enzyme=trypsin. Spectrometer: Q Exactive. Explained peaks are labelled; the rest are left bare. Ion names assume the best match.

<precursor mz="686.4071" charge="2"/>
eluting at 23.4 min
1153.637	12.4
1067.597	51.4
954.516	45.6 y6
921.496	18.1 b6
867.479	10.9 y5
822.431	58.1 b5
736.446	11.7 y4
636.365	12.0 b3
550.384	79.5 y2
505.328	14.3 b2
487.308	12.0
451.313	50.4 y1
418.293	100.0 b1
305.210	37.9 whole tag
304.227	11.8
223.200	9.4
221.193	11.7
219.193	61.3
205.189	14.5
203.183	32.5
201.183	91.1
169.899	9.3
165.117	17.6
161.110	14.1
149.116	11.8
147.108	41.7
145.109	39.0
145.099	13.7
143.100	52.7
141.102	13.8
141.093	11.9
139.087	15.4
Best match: (+304.21)-ISMADVK(+304.21) 99%
Modifications: an iTRAQ 8-plex tag on the N-terminus and an iTRAQ 8-plex tag on K7 | Calculated mass: 1370.8053 Da | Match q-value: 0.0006 | Observed mass: 1370.800 Da